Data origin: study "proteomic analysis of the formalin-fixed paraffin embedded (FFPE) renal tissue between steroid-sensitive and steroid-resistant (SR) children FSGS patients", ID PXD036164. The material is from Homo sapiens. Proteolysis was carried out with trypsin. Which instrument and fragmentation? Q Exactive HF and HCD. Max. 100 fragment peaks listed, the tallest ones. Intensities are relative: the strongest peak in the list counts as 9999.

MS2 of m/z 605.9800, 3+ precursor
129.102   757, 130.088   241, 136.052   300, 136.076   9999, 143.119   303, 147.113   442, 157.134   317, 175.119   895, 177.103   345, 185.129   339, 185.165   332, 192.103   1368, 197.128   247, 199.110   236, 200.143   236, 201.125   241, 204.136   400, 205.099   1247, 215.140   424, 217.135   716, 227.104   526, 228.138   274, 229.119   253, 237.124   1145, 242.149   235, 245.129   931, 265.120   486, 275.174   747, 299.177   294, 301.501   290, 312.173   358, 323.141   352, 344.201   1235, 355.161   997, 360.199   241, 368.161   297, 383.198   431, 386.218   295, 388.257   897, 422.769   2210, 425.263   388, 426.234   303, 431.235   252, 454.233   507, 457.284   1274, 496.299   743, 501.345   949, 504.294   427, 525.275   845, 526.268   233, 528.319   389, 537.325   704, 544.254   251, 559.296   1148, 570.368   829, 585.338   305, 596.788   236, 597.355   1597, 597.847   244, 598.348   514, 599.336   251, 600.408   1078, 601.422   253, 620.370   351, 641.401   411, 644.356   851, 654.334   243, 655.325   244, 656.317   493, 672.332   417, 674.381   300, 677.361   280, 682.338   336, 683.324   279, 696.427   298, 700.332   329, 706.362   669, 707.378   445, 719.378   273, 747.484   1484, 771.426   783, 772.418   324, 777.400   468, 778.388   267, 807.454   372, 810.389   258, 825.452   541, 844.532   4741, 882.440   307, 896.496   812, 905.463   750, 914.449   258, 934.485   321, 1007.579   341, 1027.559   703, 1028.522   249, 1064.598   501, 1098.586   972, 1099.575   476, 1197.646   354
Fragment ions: 175.119: y1 +R, 312.173: y2 +H, 425.263: y3 +L, 496.299: y4 +A, 597.355: y5 +T, 299.177: y5^2, 696.427: y6 +V, 825.452: y7 +T(+27.99), 896.496: y8 +A, 1098.586: y10 +AM, 1197.646: y11 +V, 599.336: y11^2, 265.120: b2 +YT, 807.454: y7-H2O, 700.332: b6-H2O, 237.124: a2, 355.161: internal PEQ, 454.233: internal PEQV, 136.076: imm Y
Call: YTPEQVAMAT(+27.99)VTALHR, probability 90%
Formula: C79H126N22O25S | Backbone bonds with an ion: 11 of 15 | Taxon: Homo sapiens | Observed mass: 1814.918 Da | Residues the ladder does not order: Y1-T2, P3-Q5, A7-M8